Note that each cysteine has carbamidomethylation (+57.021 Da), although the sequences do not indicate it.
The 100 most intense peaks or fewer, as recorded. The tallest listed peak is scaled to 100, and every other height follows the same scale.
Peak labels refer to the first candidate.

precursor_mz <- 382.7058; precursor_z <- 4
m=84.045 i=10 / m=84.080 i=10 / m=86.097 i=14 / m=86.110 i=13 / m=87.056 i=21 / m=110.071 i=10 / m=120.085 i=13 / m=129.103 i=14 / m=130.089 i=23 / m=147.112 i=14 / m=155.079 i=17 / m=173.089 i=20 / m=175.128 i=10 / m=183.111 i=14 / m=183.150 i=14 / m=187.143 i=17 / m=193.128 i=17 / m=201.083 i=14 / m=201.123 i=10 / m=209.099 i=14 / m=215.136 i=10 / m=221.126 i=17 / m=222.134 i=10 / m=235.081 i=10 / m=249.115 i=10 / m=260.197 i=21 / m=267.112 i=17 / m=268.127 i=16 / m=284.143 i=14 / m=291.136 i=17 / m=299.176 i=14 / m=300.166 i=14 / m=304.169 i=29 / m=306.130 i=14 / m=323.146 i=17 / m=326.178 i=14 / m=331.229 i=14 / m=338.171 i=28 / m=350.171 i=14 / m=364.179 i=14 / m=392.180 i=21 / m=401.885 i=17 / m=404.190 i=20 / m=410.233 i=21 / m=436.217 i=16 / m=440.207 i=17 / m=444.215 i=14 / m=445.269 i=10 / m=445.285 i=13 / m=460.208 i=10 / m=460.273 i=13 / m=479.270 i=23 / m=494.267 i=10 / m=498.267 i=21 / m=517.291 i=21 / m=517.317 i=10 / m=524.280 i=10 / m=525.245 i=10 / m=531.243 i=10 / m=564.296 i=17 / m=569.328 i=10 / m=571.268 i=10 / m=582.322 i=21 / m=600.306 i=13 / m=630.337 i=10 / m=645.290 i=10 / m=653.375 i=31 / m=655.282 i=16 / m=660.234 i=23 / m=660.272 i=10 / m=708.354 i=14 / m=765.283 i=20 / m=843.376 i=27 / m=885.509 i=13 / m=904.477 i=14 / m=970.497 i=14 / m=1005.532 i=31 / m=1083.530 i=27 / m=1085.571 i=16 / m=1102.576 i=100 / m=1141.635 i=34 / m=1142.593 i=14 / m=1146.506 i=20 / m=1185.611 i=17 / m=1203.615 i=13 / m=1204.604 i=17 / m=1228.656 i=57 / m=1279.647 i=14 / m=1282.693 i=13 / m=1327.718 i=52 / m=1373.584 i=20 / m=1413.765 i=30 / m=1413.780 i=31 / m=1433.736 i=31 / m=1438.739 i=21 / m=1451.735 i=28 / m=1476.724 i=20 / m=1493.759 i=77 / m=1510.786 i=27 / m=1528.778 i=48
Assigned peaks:
y1 +K	147.112
y2 +I	260.197
y3 +A	331.229
y5 +NH	582.322
y6 +A	653.375
y8 +NH	904.477
y9 +T	1005.532
y10 +P	1102.576
y11 +T	1203.615
y11(3+)	401.885
y13 +PL	1413.765
y1-H2O	129.103
y1-NH3	130.089
y8-NH3(2+)	444.215
y9-H2O(2+)	494.267
y10-NH3	1085.571
y11-H2O	1185.611
a1	87.056
int NHA	323.146
int HANH	460.208
imm(K-NH3)	84.080
imm(L/I)	86.097
imm(H)	110.071
y11 M+1	1204.604
Putative peptide: NPLTPTNHANHAIK
Reliability: secure
Modifications: none
Elemental formula: C66H106N22O20
Mass error: -0.8 ppm
Share of listed intensity explained: 26%
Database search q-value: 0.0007
Species: Helicobacter pylori
Measured neutral mass: 1526.794 Da
Stretches of unproven order: P2-L3, N7-H8, N10-H11

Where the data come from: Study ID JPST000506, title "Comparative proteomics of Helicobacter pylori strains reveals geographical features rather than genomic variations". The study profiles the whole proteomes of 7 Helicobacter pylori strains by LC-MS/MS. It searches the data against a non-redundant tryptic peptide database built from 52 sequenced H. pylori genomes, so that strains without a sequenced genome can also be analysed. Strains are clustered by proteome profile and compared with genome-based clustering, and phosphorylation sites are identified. Sample conditions: organism: Helicobacter pylori. Protease: trypsin.